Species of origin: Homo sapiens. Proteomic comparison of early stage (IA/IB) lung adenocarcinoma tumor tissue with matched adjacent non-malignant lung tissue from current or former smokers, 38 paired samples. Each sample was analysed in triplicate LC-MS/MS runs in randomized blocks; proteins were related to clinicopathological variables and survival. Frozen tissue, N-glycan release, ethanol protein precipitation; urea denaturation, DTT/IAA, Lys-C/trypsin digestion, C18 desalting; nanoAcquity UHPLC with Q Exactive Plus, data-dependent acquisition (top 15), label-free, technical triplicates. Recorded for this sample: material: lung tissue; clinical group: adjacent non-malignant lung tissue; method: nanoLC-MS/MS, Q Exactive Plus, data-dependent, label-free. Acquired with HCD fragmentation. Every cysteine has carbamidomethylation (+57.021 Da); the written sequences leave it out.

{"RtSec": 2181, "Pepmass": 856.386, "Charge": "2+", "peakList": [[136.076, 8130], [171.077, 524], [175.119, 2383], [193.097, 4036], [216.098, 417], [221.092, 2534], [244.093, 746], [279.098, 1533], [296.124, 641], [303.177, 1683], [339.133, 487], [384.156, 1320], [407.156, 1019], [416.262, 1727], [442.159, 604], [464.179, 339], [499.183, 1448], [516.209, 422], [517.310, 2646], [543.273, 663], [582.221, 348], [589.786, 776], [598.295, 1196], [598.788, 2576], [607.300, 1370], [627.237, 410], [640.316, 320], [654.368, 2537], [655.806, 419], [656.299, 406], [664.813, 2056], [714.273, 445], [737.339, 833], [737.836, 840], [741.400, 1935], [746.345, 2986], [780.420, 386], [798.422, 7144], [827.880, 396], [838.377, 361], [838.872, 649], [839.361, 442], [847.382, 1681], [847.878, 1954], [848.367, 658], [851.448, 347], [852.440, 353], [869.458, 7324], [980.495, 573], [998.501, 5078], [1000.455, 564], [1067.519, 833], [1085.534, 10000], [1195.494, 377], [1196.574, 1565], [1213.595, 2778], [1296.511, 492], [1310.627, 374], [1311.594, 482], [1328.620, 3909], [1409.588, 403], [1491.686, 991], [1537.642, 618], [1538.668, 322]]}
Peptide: GYYN[+0.9840]QSEAGSHTLQR [firm]
Mods: deamidation on N4
Molecular formula: C72H106N22O27
Calculated monoisotopic mass: 1710.7598 Da
Intensity explained: 92%
Bonds covered: 14 of 14
Ions assigned:
  136.076 immonium Y
  175.119 y_1
  193.097 a_2
  216.098 int(QS)
  221.092 b_2
  244.093 int(N[+0.9840]Q)
  279.098 int(YN[+0.9840])
  303.177 y_2
  384.156 b_3
  407.156 int(YN[+0.9840]Q)
  416.262 y_3
  442.159 int(YYN[+0.9840])
  499.183 b_4
  517.310 y_4
  543.273 y_10 2+
  598.295 y_11-H2O 2+
  598.788 y_11-NH3 2+
  607.300 y_11 2+
  627.237 b_5
  654.368 y_5
  655.806 y_12-H2O 2+
  656.299 y_12-NH3 2+
  664.813 y_12 2+
  714.273 b_6
  737.339 y_13-H2O 2+
  737.836 y_13-NH3 2+
  741.400 y_6
  746.345 y_13 2+
  798.422 y_7
  827.880 y_14 2+
  847.382 parent-H2O 2+
  847.878 parent-NH3 2+
  851.448 y_8-H2O
  852.440 y_8-NH3
  869.458 y_8
  980.495 y_9-H2O
  998.501 y_9
  1067.519 y_10-H2O
  1085.534 y_10
  1196.574 y_11-NH3
  1213.595 y_11
  1296.511 b_12
  1311.594 y_12-NH3
  1328.620 y_12
  1409.588 b_13
  1491.686 y_13
  1537.642 b_14